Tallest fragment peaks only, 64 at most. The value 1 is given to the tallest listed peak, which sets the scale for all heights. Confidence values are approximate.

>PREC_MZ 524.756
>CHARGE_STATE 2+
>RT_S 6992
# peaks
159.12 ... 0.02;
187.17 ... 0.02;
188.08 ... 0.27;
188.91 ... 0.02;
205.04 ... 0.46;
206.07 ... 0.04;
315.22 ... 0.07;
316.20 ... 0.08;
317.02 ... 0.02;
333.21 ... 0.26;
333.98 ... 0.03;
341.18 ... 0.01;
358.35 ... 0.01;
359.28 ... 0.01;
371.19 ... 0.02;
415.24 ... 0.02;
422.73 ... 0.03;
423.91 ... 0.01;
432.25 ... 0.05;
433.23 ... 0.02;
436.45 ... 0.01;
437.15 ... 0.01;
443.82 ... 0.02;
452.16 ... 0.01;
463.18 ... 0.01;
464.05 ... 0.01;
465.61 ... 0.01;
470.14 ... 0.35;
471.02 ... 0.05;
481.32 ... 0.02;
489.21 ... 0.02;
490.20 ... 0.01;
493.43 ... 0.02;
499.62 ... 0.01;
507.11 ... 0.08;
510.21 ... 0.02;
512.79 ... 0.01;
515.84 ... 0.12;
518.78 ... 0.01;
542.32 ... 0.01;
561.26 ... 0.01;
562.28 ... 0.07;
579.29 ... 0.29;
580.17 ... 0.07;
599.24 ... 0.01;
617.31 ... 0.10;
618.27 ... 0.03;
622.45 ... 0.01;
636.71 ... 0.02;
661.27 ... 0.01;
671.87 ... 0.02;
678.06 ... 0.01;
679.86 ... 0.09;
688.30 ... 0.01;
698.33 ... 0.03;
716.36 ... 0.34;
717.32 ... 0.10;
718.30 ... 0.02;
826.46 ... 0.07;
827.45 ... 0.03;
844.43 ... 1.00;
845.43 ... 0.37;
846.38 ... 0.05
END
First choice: SPADVFVQW
Probability correct: 90%
Other candidates: none
PTMs: none; Formula: C50H69N11O14; Calculated monoisotopic mass: 1047.5025 Da; Matched intensity: 83%; Bonds covered: 4 of 8; Observed mass: 1047.497 Da; Order not shown by the fragments: S1-V5
Assignments:
205.04,y1+
333.21,y2+
432.25,y3+
579.29,y4+
470.14,b5+
617.31,b6+
716.36,b7+
844.43,b8+
188.08,y1-NH3+
315.22,y2-H2O+
316.20,y2-NH3+
562.28,y4-NH3+
698.33,b7-H2O+
826.46,b8-H2O+
515.84,p-H2O++
471.02,b5+ M+1
580.17,y4+ M+1
618.27,b6+ M+1
717.32,b7+ M+1
845.43,b8+ M+1

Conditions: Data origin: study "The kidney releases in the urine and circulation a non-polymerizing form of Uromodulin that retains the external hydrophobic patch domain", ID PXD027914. Sample from Homo sapiens. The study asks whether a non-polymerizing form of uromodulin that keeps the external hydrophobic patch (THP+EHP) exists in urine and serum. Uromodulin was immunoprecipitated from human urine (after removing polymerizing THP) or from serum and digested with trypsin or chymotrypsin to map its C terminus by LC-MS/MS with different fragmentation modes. Sample conditions: method: Orbitrap Fusion Lumos, chymotrypsin digest, CID. Digested with chymotrypsin. Fragmented by CID. The fragment scans are low resolution (about ±0.5 m/z).